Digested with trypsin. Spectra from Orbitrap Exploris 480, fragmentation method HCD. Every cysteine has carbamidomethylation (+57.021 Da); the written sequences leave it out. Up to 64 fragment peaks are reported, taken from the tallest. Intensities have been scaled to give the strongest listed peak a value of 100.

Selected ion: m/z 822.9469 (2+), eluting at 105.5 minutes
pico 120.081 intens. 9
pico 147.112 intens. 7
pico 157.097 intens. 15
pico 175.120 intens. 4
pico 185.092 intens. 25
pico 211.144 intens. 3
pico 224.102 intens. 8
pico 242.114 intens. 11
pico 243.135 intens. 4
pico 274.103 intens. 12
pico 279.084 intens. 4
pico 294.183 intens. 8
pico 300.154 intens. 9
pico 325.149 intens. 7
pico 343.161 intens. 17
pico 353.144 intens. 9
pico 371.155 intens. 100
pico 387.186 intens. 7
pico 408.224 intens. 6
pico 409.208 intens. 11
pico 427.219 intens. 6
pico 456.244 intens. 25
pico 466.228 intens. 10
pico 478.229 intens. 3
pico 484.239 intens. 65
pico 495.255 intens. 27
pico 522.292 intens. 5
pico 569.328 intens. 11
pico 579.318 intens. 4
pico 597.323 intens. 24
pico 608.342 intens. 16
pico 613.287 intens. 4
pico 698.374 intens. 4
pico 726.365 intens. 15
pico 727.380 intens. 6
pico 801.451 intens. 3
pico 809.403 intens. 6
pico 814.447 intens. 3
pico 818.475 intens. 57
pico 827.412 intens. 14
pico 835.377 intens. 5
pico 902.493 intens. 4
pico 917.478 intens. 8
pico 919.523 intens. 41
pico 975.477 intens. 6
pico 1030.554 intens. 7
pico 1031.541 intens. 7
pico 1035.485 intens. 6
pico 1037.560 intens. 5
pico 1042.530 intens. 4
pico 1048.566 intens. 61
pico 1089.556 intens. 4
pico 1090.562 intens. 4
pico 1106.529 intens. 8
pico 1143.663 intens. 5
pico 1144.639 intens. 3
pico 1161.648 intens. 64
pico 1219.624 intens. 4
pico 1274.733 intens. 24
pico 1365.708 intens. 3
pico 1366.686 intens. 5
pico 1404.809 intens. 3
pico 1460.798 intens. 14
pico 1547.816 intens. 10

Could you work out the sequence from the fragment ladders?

The precursor ion at m/z 822.9469 carries charge 2+, so its neutral mass is 1643.879 Da.

For the y series, read from the C-terminus and start from water plus a proton (19.018):
y1 147.112: +128.094 = K
y2 294.183: +147.071 = F
y3 408.224: +114.041 = N
y4 495.255: +87.031 = S
y5 608.342: +113.087 = L/I
y7 818.475: +210.133 = maybe L/I + P; order not shown
y8 919.523: +101.048 = T
y9 1048.566: +129.043 = E
y10 1161.648: +113.082 = L/I
y11 1274.733: +113.085 = L/I
y 1460.798: +186.065 = maybe W, or A + D, or E + G; order not shown
y 1547.816: +87.018 = S
Gap from the last y ion to MH+: 97.07 = P

The b series is read from the N-terminus and starts from a proton (1.007):
b2 185.092: +184.085 = maybe P + S; order not shown
b3 242.114: +57.022 = G
b4 371.155: +129.041 = E
b5 484.239: +113.084 = L/I
b6 597.323: +113.084 = L/I
b7 726.365: +129.042 = E
b8 827.412: +101.047 = T

That gives PSGELLET(210.133 Da)LSNFK; these steps do not settle the rest. L stands for leucine or isoleucine, which have the same mass.

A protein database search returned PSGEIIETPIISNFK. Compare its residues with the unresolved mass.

PI accounts for the 210.133 gap (calc. 210.137).
Peptide mass: 1643.877 Da (calculated).

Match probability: 99%
Fragment assignments: 120.081 F immonium | 147.112 y1 | 157.097 a2 | 185.092 b2 | 211.144 int PI | 224.102 b3-H2O | 242.114 b3 | 243.135 int EI | 274.103 int SGE | 294.183 y2 | 300.154 int GEI | 343.161 a4 | 353.144 b4-H2O | 371.155 b4 | 387.186 int SGEI | 408.224 y3 | 456.244 a5 | 466.228 b5-H2O | 478.229 y4-NH3 | 484.239 b5 | 495.255 y4 | 569.328 a6 | 579.318 b6-H2O | 597.323 b6 | 608.342 y5 | 698.374 a7 | 726.365 b7 | 801.451 y7-NH3 | 809.403 b8-H2O | 818.475 y7 | 827.412 b8 | 902.493 y8-NH3 | 919.523 y8 | 1030.554 y9-H2O | 1031.541 y9-NH3 | 1048.566 y9 | 1161.648 y10 | 1274.733 y11 | 1460.798 y13 | 1547.816 y14